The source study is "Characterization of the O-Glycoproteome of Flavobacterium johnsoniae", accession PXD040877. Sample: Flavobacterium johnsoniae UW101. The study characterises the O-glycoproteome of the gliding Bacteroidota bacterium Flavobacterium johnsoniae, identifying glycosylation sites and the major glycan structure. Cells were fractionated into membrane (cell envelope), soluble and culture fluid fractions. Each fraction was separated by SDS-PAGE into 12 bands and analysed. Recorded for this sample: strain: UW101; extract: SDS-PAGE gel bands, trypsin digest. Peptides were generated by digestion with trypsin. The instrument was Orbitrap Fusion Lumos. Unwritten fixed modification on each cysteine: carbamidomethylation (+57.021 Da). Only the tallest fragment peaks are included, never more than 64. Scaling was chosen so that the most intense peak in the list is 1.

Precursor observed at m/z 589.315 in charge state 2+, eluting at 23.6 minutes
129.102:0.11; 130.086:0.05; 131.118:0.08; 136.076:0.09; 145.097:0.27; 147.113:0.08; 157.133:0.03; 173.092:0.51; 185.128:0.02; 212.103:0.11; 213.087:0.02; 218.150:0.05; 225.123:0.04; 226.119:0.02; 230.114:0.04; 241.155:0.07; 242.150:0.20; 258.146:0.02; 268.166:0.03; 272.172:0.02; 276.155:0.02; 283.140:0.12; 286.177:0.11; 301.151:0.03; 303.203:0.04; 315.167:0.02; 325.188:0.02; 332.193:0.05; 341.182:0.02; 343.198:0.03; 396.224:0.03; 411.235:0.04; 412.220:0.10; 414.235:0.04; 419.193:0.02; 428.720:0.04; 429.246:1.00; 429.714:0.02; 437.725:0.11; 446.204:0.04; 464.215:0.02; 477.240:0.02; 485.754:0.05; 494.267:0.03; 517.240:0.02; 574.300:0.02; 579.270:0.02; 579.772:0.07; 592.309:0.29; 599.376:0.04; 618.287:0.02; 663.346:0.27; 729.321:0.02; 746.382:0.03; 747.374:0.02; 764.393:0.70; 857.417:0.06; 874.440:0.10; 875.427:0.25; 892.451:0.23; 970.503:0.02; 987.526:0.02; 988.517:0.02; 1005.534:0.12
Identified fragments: y1 at 147.113, y2 at 218.150, y3 at 332.193, y4 at 429.246, y5 at 592.309, y6 at 663.346, y7 at 764.393, y8 at 892.451, y9 at 1005.534, b2 at 173.092, b3 at 286.177, b4 at 414.235, y1-H2O at 129.102, y1-NH3 at 130.086, y3-NH3 at 315.167, y4-H2O at 411.235, y4-NH3 at 412.220, y7-H2O at 746.382, y7-NH3 at 747.374, y8-H2O at 874.440, y8-NH3 at 875.427, y8-H2O^2 at 437.725, y9-H2O at 987.526, y9-NH3 at 988.517, y9-H2O^2 at 494.267, b3-H2O at 268.166, b4-H2O at 396.224, a2 at 145.097, int(AL-CO) at 157.133, int(AL) at 185.128, int(PN) at 212.103, int(QT) at 230.114, int(LQ) at 242.150, int(PNA) at 283.140, int(QTA) at 301.151, int(LQT-H2O) at 325.188, int(LQT) at 343.198, int(AYPN) at 446.204, int(QTAY) at 464.215, Imm-Y at 136.076
Best match: TALQTAYPNAK [near certain, 99%]
Molecular formula: C52H84N14O17 | Monoisotopic mass: 1176.6139 Da | Bond coverage: 9 of 10 | Protein: Beta-lactamase-inhibitor-like PepSY-like domain-containing protein (Fjoh_0639, A5FMA0) | Residues: 52-62 | Taxon: Flavobacterium johnsoniae | Precursor neutral mass: 1176.615 Da | Order not shown by the fragments: T1-A2